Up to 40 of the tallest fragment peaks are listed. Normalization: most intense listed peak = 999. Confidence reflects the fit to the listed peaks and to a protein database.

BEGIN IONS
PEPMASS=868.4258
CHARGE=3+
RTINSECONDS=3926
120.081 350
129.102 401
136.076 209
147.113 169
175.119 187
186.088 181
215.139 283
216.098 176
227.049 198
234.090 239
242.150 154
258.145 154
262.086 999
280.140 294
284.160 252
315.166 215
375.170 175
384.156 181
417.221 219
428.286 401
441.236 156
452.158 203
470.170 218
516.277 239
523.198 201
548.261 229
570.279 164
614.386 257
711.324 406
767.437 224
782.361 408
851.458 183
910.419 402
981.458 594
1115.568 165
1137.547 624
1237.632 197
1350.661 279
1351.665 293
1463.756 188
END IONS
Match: TC[+57.0215]LTEALVDHLNVGVAQAYMNQR 99%
PTMs: carbamidomethylation on C2
From protein: Biogenesis of lysosome-related organelles complex 1 subunit 1 (BLOC1S1, P78537)
Organism: Homo sapiens
Order taken from the database: T1-C2, T4-H10, N12-V13, G14-V15, N21-Q22
Matched peaks: 136.08 is Y immonium, 175.12 is y1, 215.14 is internal LT, 234.09 is a2, 262.09 is b2, 375.17 is b3, 417.22 is y3, 548.26 is y4, 711.32 is y5, 782.36 is y6, 910.42 is y7, 981.46 is y8, 1137.55 is y10, 1350.66 is y12, 1351.67 is y12 M+1, 1463.76 is y13

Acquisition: This one is from Homo sapiens. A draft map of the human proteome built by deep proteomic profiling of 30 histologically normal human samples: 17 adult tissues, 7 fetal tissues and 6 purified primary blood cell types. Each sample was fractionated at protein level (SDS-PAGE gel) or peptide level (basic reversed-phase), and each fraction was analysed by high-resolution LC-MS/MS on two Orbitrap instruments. Conditions of this sample: clinical group: histologically normal; time: adult; material: monocytes; extract: basic reversed-phase peptide fractionation; method: basic reversed-phase fractionation, LTQ Orbitrap Elite; fraction: 04. Fragmentation | HCD.